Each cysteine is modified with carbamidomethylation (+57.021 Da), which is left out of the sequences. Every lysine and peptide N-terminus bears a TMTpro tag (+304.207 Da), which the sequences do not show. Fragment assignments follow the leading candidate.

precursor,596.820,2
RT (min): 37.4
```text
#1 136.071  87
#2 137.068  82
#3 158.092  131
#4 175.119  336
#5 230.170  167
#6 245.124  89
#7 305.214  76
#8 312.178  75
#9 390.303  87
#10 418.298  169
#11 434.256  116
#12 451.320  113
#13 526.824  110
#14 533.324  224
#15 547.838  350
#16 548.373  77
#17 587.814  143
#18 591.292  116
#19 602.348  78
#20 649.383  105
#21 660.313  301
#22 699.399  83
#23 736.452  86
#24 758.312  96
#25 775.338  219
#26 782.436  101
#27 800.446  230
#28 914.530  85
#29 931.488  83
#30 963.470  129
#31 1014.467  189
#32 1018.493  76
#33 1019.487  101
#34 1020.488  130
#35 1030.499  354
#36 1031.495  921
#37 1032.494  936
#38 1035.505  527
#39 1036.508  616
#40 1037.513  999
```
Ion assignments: {"y(1) +R": 175.12, "y(5)": 591.29, "y(6) +S(-18.01)": 660.31, "y(7) +D": 775.34, "b(1) +L": 418.30, "b(2) +D": 533.32, "b(3) +S(-18.01)": 602.35, "b(4) +P": 699.40, "b(5) +T": 800.45, "b(6) +M": 931.49, "y(1)-NH3": 158.09, "y(2)-NH3": 245.12, "y(7)-NH3": 758.31, "b(5)-H2O": 782.44, "a(1)": 390.30, "prec-H2O++": 587.81, "cleaved tag": 305.21}
Ranking:
  LDS(-18.01)PTMSR - 0.90
Mods: dehydration on S3 | Theoretical neutral mass: 1191.6242 Da | Share of listed intensity explained: 28% | Bond coverage: 7 of 7 | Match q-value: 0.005 | Source protein: Sodium/hydrogen exchanger 1 (SLC9A1, P19634) | Protein positions: 691-698 | Taxon: Homo sapiens | Measured neutral mass: 1191.625 Da

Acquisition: Origin (species): Homo sapiens. The digestion used trypsin. These are HCD spectra acquired on Orbitrap Ascend.